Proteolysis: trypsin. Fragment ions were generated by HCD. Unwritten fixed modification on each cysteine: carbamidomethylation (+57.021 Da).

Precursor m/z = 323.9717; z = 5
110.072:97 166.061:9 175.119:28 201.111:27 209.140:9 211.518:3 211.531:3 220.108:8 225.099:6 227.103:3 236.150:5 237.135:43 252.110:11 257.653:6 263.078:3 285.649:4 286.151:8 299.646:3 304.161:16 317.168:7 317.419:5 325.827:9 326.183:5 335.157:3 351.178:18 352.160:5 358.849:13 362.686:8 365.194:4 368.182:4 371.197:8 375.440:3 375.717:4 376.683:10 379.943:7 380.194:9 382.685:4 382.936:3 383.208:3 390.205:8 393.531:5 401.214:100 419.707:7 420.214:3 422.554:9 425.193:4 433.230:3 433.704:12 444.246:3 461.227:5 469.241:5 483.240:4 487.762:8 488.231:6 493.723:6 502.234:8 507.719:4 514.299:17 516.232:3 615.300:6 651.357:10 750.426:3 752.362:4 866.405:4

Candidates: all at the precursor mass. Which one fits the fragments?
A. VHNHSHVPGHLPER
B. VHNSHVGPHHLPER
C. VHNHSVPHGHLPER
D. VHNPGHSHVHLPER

Best fit: D

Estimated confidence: confident
Marked peaks: 110.072 (imm H), 175.119 (y1), 201.111 (y3 2+), 209.140 (a2), 225.099 (int. HS), 227.103 (int. PE), 237.135 (b2), 252.110 (int. HN), 257.653 (y4 2+), 286.151 (y2-H2O), 304.161 (y2), 326.183 (y5 2+), 351.178 (b3), 368.182 (b10 3+), 371.197 (y9 3+), 375.717 (y6 2+), 383.208 (y3-H2O), 390.205 (y10 3+), 401.214 (y3), 422.554 (y11 3+), 425.193 (b8-NH3 2+), 433.704 (b8 2+), 444.246 (y7 2+), 461.227 (int. HSHV), 483.240 (b9 2+), 487.762 (y8 2+), 514.299 (y4), 516.232 (int. PGHSH), 615.300 (int. PGHSHV), 651.357 (y5), 750.426 (y6), 866.405 (b8)